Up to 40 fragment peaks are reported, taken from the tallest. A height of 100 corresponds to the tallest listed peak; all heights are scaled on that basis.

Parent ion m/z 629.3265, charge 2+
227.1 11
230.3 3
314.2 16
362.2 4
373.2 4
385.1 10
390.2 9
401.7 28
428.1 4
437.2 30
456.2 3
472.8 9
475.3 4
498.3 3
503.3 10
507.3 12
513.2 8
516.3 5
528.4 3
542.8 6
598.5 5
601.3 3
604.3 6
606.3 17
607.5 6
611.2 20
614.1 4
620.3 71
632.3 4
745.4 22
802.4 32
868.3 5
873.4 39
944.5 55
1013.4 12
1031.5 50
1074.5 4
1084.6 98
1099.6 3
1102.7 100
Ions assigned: y2+ +AH (227.1), y3+ +S (314.2), y4+ +A (385.1), y5+ +A (456.2), y6+ +G (513.2), y9+ +LEL (868.3), b1+ +[+229.1629]-C[+57.0215] (390.2), b2+ +L (503.3), b3+ +E (632.3), b4+ +L (745.4), b5+ +G (802.4), b6+ +A (873.4), b7+ +A (944.5), b8+ +S (1031.5), b9+ +A (1102.7), b8-H2O+ (1013.4), b9-H2O+ (1084.6), a1+ (362.2), a2+ (475.3), a3+ (604.3), a9+ (1074.5), precursor-H2O++ (620.3)
Leading candidate: [+229.1629]-C[+57.0215]LELGAASAH, very high
PTMs: a TMT 6/10/11-plex tag on the N-terminus and carbamidomethylation on C1; Formula: C50[13C]4H89N14[15N]O17S; Theoretical neutral mass: 1256.6386 Da; Precursor mass error: -0.1 ppm; Backbone bonds with an ion: 9 of 9; Measured neutral mass: 1256.638 Da; Termini: one end was not made by the enzyme

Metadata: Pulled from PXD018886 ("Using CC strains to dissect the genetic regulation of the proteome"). The origin of the sample is Mus musculus. Sample details: material: liver; strain: Collaborative Cross inbred strains (mixed); mixed: 10 Collaborative Cross mice of both sexes plus pooled reference channel. Proteins were proteolysed with trypsin. Mass spectrometer: Orbitrap Fusion Lumos. Fragmentation method: CID. Fragment m/z values are accurate only to about 0.5.